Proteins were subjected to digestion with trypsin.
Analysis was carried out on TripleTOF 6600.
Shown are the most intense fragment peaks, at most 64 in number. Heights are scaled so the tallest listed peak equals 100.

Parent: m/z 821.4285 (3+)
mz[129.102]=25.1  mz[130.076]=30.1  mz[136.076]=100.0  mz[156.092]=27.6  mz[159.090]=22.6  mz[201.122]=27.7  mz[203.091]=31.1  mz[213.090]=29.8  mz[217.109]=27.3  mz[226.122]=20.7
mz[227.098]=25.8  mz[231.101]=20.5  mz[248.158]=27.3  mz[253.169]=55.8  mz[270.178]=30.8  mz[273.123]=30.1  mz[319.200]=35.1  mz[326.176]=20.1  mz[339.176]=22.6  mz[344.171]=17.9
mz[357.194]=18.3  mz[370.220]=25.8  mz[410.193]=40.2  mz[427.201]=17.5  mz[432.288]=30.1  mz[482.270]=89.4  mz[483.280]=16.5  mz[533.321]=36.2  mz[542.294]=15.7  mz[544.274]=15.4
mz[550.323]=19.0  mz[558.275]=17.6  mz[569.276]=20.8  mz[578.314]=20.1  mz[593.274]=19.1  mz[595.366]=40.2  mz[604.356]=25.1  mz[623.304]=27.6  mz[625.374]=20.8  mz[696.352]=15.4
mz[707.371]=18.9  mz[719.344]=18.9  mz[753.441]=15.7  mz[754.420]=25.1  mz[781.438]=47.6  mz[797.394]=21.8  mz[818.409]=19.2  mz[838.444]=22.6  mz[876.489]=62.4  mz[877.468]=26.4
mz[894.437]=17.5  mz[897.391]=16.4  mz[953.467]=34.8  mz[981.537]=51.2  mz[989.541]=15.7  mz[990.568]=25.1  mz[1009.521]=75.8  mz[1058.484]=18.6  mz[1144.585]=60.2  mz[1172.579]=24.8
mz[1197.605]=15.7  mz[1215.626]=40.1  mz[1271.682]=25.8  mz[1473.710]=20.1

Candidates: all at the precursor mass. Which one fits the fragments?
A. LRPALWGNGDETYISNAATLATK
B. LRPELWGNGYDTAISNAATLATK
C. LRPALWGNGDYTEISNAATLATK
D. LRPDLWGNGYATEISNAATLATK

Selected: D, LRPDLWGNGYATEISNAATLATK. Totals of matched b and y ions: 8 for A, 8 for B, 8 for C and 14 for D.

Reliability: very high
Marked peaks:
136.076 imm. Y
482.270 b4
1009.521 b9
876.489 y9
1144.585 a10
253.169 b2-NH3
781.438 b6
595.366 b5
533.321 y5
319.200 y3
432.288 y4
248.158 y2
129.102 y1-H2O
604.356 y6
1172.579 b10
159.090 imm. W
838.444 b7
1473.710 b13
357.194 internal LWG
894.437 b16++
753.441 a6